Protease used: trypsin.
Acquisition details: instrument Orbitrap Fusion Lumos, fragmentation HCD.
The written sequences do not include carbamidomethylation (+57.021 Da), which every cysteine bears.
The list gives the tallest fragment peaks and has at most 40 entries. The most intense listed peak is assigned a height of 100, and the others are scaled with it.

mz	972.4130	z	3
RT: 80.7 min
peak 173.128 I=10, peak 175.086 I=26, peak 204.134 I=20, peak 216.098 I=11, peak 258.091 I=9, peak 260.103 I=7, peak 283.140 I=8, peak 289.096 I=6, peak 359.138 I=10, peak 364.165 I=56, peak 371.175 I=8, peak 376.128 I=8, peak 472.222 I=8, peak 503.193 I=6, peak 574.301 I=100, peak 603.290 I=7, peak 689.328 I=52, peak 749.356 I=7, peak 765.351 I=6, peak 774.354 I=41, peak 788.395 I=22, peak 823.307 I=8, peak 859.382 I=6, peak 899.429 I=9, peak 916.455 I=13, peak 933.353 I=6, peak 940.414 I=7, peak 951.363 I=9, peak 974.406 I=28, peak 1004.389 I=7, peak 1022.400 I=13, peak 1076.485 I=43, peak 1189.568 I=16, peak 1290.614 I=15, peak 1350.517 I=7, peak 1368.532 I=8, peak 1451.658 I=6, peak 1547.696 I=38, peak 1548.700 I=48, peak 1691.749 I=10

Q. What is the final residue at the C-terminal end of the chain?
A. Lysine, written K.

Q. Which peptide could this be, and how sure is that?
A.
- SQCCSSLGAAW(+15.99)GSPCTLCQVDPICGK, probability 0.90

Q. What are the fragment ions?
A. y5+ (574.30), y3+ (364.17), y6+ (689.33), y13+ 13C (1548.70), y9+ (1076.49), y13++ (774.35), y13+ (1547.70), y7+ (788.40), y2+ (204.13), y10+ (1189.57), y11+ (1290.61), b10+ (1022.40), y8+ (916.46), b2+ (216.10), int(PCT) (359.14), y15+ (1691.75), int(PC) (258.09), y8-NH3+ (899.43), b9+ (951.36), b3+ (376.13), int(PIC) (371.18), b7+ (823.31), int(PCTL) (472.22), b13+ (1368.53), b13-H2O+ (1350.52), b10-H2O+ (1004.39), int(W(+15.99)G) (260.10), b9-H2O+ (933.35), y13-H2O++ (765.35), int(QC) (289.10), int(CQVD) (503.19)

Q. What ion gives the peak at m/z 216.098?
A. What appears at m/z 216.098 is b2+, namely the first 2 residues (SQ), charge 1+.

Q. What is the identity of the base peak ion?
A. Peak m/z 574.301 -> y5+: the last 5 residues (PICGK), charge 1+.